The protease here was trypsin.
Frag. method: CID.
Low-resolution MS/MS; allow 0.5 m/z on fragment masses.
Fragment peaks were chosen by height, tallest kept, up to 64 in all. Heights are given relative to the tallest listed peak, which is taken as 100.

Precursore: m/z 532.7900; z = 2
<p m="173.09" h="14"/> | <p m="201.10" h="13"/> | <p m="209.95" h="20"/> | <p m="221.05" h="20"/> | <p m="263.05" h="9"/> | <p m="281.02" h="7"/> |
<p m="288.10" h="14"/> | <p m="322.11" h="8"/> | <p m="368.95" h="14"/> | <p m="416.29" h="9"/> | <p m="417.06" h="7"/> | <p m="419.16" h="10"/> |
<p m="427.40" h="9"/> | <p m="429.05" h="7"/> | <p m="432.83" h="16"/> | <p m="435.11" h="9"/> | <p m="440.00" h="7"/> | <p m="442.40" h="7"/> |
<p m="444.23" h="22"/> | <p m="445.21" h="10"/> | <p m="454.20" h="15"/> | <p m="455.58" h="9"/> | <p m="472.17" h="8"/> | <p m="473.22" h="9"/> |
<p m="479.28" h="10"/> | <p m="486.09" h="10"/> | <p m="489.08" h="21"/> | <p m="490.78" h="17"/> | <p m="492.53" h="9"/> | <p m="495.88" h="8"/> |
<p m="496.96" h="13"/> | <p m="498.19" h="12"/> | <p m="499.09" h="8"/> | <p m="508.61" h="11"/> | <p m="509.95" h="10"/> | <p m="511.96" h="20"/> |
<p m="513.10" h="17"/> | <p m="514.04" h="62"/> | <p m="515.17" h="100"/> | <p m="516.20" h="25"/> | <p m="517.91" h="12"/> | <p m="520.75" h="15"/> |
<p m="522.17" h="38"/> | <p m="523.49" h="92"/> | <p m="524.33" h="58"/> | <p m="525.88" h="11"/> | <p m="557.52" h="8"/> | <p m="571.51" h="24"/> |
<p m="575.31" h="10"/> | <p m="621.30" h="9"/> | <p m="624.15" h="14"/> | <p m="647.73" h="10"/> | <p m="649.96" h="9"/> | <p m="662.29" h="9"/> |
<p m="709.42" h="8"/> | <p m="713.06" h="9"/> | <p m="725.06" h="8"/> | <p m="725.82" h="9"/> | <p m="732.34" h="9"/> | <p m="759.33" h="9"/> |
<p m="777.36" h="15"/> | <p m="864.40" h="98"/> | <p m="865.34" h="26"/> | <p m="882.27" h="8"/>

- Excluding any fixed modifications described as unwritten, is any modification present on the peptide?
  No modification to report.

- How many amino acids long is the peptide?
  A total of 10 residues.

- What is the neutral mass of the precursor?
  By the relation M = (m/z − 1.00728) × 2, M is 1063.565 Da.

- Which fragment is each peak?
  y4: 444.23
y5 +A: 515.17
y6 +F: 662.29
y8 +SD: 864.40
y8^2: 432.83
b2 +SI: 201.10
b6: 621.30
a2: 173.09
a5: 522.17
y2 or b3: 288.10
b8-18 or y7-18: 759.33
y7 or b8: 777.36
precursor-18^2: 523.49
y5 M+1: 516.20
y8 M+1: 865.34

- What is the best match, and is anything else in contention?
  1. SISDFAGVLR: 99%

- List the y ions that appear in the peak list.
  y4, y5, y6 and y8.

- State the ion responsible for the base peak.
  That's y5 at m/z 515.17, in other words the last 5 residues (AGVLR), charge 1+.

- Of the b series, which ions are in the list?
  b2 and b6.